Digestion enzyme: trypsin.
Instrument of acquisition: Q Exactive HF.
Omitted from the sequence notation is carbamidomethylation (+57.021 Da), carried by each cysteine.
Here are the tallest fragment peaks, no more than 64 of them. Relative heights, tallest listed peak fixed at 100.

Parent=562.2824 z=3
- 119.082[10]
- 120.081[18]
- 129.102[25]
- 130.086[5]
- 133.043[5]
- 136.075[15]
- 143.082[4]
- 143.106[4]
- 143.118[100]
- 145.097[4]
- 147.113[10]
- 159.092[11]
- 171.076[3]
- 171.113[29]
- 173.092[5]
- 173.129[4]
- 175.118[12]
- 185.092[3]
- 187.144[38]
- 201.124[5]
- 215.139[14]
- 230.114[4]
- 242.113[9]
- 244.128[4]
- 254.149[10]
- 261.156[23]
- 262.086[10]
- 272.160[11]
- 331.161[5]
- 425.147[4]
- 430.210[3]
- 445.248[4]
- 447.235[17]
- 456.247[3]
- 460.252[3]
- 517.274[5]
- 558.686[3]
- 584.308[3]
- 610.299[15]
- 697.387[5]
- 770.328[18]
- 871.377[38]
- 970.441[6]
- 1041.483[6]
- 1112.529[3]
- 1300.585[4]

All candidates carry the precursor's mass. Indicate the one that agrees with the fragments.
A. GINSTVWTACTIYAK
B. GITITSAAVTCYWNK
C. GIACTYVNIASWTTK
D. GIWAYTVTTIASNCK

Answer B: GITITSAAVTCYWNK. Compare the matched b and y ions: 2 for A, 11 for B, 2 for C and 2 for D.

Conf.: near certain, 99%
Explained peaks:
- 147.113: y1
- 261.156: y2
- 447.235: y3
- 610.299: y4
- 770.328: y5
- 871.377: y6
- 970.441: y7
- 1041.483: y8
- 1112.529: y9
- 171.113: b2
- 272.160: b3
- 129.102: y1-H2O
- 130.086: y1-NH3
- 244.128: y2-NH3
- 430.210: y3-NH3
- 254.149: b3-H2O
- 697.387: b8-H2O
- 143.118: a2
- 143.082: AA internal
- 173.129: VT-CO internal
- 187.144: IT-CO internal
- 201.124: VT internal
- 215.139: IT internal
- 230.114: SAA internal
- 262.086: TC internal
- 331.161: TSAA internal
- 425.147: TCY internal
- 133.043: imm. C(cam)
- 136.075: imm. Y
- 159.092: imm. W